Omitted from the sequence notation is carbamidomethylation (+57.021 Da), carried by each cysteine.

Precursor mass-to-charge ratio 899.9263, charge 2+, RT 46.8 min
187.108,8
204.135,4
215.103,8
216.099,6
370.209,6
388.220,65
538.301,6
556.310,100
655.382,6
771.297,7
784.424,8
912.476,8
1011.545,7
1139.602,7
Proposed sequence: DVNTDDGAVQEVPAPSGK (confident, 99%)
Modifications: none; Intensity explained: 97%; Observed mass: 1797.838 Da; Order not shown by the fragments: D1-V2, N3-D6, G7-A8, P13-A14, P15-S16, G17-K18
Explained peaks: [(187.108, "a2"), (204.135, "y2"), (215.103, "b2"), (216.099, "internal NT"), (370.209, "y4-H2O"), (388.220, "y4"), (538.301, "y6-H2O"), (556.310, "y6"), (655.382, "y7"), (784.424, "y8"), (912.476, "y9"), (1011.545, "y10"), (1139.602, "y12")]

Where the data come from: Log-phase biomass pooled from duplicate cultures; SDS/HEPES lysis, DTT/iodoacetamide, magnetic bead (SP3-like) cleanup, overnight trypsin digestion; reverse-phase LC-MS/MS on a Q Exactive, technical triplicate injections, spectral counting. Sample conditions: organism: Thalassiosira pseudonana; strain: CCMP1335; material: whole cells; treatment: cobalt added (no zinc); time: log phase; medium: EDTA-buffered trace metal seawater medium. Proteolysis was carried out with trypsin. Recorded on Q Exactive.